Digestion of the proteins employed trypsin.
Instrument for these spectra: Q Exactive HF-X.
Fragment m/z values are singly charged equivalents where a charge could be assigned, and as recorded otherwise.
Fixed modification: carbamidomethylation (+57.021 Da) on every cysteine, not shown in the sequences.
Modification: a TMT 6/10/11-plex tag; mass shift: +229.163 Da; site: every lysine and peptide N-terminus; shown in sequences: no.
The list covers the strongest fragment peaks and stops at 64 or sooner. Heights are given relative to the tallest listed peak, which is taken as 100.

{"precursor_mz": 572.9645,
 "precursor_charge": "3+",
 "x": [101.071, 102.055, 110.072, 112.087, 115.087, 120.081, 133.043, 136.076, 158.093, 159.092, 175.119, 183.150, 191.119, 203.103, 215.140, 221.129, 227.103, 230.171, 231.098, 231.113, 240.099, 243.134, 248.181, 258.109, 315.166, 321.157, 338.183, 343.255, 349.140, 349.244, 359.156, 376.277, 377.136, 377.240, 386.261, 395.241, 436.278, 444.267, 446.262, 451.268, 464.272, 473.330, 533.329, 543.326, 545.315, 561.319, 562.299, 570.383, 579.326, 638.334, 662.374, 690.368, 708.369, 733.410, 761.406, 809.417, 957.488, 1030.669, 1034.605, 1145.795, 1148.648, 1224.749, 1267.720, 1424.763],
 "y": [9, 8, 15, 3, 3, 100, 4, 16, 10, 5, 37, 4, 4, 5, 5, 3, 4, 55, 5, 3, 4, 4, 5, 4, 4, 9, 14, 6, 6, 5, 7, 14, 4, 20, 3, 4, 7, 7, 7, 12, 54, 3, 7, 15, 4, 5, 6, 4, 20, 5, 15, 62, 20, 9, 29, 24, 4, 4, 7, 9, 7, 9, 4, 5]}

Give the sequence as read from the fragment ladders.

From precursor m/z 572.9645 and charge 3+, the neutral mass comes to 1715.872 Da.

y ions read from the C-terminal end; the starting point is water plus a proton (19.018):
y1 175.119: +156.101 = R
y2 338.183: +163.064 = Y
y3 451.268: +113.085 = L/I
y4 579.326: +128.058 = Q
y5 708.369: +129.043 = E
y6 809.417: +101.048 = T
From the last y ion to the whole peptide (MH+): 907.46 = a gap of unknown composition

b ions, from the N-terminus, starting at a proton (1.007):
b1 377.240: +376.233 = F with the terminal +229.16
b2 464.272: +87.032 = S
b3 561.319: +97.047 = P
b4 690.368: +129.049 = E
b5 761.406: +71.038 = A

Between the cleavages of b 761.406 and y 809.417, by the precursor mass: 147.06 = F

The matched sequence, FSPEAFTEQLYR, has a theoretical mass of 1715.872 Da. These steps cannot tell L from I.

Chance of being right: 0.99
Identified fragments: 175.119 -> y1 | 338.183 -> y2 | 451.268 -> y3 | 579.326 -> y4 | 708.369 -> y5 | 809.417 -> y6 | 377.240 -> b1 | 464.272 -> b2 | 561.319 -> b3 | 690.368 -> b4 | 761.406 -> b5 | 158.093 -> y1-NH3 | 321.157 -> y2-NH3 | 562.299 -> y4-NH3 | 446.262 -> b2-H2O | 349.244 -> a1 | 436.278 -> a2 | 533.329 -> a3 | 662.374 -> a4 | 733.410 -> a5 | 203.103 -> int(TE-CO) | 227.103 -> int(PE) | 231.098 -> int(TE) | 240.099 -> int(EQ-H2O) | 258.109 -> int(EQ) | 359.156 -> int(TEQ) | 101.071 -> imm(Q) | 102.055 -> imm(E) | 112.087 -> imm(R-NH3) | 120.081 -> imm(F) | 136.076 -> imm(Y) | 230.171 -> intact tag